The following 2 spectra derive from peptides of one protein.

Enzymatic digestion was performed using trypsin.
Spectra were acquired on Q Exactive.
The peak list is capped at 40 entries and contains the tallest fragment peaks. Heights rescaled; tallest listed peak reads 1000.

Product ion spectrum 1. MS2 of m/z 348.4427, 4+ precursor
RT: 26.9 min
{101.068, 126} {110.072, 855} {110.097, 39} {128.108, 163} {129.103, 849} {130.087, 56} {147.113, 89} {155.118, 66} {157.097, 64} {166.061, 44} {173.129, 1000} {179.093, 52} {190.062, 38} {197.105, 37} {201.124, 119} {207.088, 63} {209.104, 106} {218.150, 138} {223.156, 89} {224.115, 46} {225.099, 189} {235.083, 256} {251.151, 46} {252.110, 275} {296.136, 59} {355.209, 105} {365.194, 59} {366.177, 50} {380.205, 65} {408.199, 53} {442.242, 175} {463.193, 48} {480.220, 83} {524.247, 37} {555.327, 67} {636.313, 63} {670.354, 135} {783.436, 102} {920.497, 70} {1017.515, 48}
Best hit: TVGVNHIDISHAK, secure
Ion assignments:
110.07: Imm-H
129.10: y1-H2O+
130.09: y1-NH3+
147.11: y1+
157.10: internal VG
173.13: a2+
197.11: internal SH-CO
201.12: b2+
207.09: internal SH-H2O
209.10: internal HA
218.15: y2+
223.16: internal HI-CO
224.12: internal NH-CO
225.10: internal SH
251.15: internal HI
252.11: internal NH
296.14: internal SHA
355.21: y3+
365.19: internal NHI
366.18: internal HID
408.20: internal GVNH
442.24: y4+
480.22: internal NHID
555.33: y5+
670.35: y6+
783.44: y7+
920.50: y8+
1017.52: y9-NH3+

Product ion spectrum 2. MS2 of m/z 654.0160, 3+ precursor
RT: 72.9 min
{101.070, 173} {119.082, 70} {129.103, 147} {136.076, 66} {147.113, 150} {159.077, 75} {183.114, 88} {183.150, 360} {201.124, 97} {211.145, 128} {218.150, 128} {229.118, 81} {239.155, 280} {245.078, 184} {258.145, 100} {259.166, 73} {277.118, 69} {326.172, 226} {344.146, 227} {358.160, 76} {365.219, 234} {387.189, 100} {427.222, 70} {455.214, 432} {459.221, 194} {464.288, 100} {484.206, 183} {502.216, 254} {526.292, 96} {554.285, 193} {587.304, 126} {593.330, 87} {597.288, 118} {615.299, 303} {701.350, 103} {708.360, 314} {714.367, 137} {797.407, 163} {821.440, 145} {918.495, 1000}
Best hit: TGVEDIVTQVPIDEVFAK, secure
Ion assignments:
101.07: Imm-Q
129.10: y1-H2O+
147.11: y1+
159.08: b2+
183.11: y3++
183.15: internal PI-CO
201.12: y2-NH3+
211.15: internal PI
218.15: y2+
229.12: internal VE
245.08: internal ED
258.15: b3+
326.17: internal PID
344.15: internal VED
358.16: internal EDI
365.22: y3+
387.19: b4+
455.21: internal PIDE
464.29: y4+
484.21: b5-H2O+
502.22: b5+
554.29: internal PIDEV
587.30: a6+
593.33: y5+
597.29: b6-H2O+
615.30: b6+
701.35: internal PIDEVF
708.36: y6+
714.37: b7+
797.41: b8-H2O+
821.44: y7+
918.50: y8+

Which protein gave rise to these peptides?
4-phosphoerythronate dehydrogenase (pdxB, A0A0B7GX89, Treponema phagedenis).

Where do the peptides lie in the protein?
TVGVNHIDISHAK (77-89), TGVEDIVTQVPIDEVFAK (181-198).

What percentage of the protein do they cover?
31 of 331 residues, which is 9%.